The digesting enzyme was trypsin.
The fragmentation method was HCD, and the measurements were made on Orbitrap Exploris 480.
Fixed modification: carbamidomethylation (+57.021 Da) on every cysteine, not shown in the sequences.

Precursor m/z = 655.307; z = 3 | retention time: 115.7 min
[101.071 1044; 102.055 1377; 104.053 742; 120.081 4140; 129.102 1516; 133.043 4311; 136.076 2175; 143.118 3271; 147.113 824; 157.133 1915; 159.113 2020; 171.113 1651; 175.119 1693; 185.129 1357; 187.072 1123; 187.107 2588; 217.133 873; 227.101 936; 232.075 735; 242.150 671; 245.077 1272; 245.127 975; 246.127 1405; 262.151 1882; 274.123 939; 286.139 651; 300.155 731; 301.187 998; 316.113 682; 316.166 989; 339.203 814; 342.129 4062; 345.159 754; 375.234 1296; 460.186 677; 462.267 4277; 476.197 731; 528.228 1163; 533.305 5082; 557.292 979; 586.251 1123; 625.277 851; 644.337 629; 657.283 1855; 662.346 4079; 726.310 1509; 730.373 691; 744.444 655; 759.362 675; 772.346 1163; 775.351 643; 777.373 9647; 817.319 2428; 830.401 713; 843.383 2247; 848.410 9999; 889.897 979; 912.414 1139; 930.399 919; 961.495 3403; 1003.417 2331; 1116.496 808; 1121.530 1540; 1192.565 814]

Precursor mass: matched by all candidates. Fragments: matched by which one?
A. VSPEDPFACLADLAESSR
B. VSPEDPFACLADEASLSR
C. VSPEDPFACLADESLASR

Candidate B. In terms of matched b and y ions, the counts are 15 for A, 18 for B and 16 for C.

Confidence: very high
Assignments:
ion	m/z
y1	175.119
y2	262.151
y3	375.234
y4	462.267
y5	533.305
y6	662.346
y7	777.373
y8	848.410
y9	961.495
y10	1121.530
y11	1192.565
b2	187.107
b5	528.228
b6	625.277
b7	772.346
b8	843.383
b9	1003.417
b10	1116.496
y2-NH3	245.127
y6-H2O	644.337
y7-H2O	759.362
y8-H2O	830.401
a2	159.113
internal LA-CO	157.133
internal LA	185.129
internal AD	187.072
internal PE	227.101
internal AC	232.075
internal ED	245.077
internal CL-CO	246.127
internal CL	274.123
internal LAD	300.155
internal ADE	316.113
internal PFA	316.166
internal PED	342.129
internal ACL	345.159
internal CLAD	460.186
internal PFAC	476.197
internal PEDPF	586.251
internal PEDPFA	657.283
imm. E	102.055
imm. F	120.081
imm. C(cam)	133.043